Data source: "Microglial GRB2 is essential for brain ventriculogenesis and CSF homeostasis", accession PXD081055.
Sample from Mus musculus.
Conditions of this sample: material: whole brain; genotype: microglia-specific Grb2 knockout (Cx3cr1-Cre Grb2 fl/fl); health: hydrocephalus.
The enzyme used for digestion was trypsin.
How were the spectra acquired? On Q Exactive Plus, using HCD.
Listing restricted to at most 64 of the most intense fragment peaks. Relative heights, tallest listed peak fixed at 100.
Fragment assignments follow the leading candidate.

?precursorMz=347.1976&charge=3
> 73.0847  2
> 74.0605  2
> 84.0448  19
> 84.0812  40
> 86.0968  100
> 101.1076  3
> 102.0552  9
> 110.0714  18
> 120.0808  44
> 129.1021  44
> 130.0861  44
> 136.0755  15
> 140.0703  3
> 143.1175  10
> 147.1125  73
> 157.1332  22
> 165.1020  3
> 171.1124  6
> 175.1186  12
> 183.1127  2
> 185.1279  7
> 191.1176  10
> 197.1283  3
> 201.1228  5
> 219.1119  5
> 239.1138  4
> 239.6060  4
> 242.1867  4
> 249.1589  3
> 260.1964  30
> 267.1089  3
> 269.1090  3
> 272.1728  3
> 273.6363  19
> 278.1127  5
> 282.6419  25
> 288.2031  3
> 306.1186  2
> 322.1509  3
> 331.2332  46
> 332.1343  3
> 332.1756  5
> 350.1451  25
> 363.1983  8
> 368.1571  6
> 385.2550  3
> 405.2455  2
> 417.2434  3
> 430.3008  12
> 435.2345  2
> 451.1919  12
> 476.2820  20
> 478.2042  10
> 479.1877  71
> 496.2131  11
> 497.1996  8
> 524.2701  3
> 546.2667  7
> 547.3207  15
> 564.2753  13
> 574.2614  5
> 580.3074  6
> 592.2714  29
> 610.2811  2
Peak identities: y1 147.1125 | y1^2 74.0605 | y2 260.1964 | y3 331.2332 | y4 430.3008 | y7^2 405.2455 | b3 368.1571 | b4 497.1996 | b5 610.2811 | y1-18 129.1021 | y1-17 130.0861 | y2-18 242.1867 | b3-18 350.1451 | b4-18 479.1877 | b5-18 592.2714 | a1 102.0552 | int(VA-28) 143.1175 | int(AL-28) 157.1332 | int(VA) 171.1124 | int(AL) 185.1279 | int(TH) 239.1138 | int(HE) 267.1089 | imm. E-18 84.0448 | imm. K-17 84.0812 | imm. L/I 86.0968 | imm. K 101.1076 | imm. H 110.0714
Candidate: ETHEIVALK (0.70); or ETHEIVAIK (0.30)
These differ only by I and L, which have the same mass.
Observed mass: 1038.571 Da